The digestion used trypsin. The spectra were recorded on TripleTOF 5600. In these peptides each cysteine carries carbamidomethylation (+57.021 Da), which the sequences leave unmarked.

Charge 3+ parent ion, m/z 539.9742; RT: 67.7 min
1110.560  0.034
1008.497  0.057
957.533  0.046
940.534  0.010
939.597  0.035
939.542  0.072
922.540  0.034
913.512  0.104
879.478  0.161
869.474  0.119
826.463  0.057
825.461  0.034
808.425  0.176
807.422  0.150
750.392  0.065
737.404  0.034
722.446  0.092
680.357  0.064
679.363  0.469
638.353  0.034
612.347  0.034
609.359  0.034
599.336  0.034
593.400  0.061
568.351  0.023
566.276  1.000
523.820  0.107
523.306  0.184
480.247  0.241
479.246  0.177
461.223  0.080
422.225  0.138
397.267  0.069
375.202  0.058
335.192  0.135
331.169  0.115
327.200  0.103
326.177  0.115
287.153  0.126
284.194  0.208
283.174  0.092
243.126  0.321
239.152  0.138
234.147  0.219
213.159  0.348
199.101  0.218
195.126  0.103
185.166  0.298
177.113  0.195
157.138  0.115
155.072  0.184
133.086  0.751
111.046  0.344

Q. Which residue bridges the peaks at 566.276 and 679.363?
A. Gap of 113.087 observed, consistent with residue mass 113.084 for leucine or isoleucine (L/I).

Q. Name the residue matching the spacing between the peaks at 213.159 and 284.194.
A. Gap of 71.035 observed, consistent with residue mass 71.037 for alanine (A).

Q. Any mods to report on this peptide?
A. No.

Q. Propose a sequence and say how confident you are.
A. LVALLTEAGAISGSTSK
Estimated confidence: 99%

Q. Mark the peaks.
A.
y6 566.276
y7 679.363
b2 213.159
a2 185.166
y2 234.147
b3 284.194
y5 479.246
y9 807.422
y4 422.225
y3 335.192
b7-18 722.446
b10 939.542
y8 750.392
b6-18 593.400

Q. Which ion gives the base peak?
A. The ion y6 accounts for m/z 566.276: the last 6 residues (SGSTSK), charge 1+.

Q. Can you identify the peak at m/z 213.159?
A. Assignment for m/z 213.159: b2, i.e. the first 2 residues (LV), charge 1+.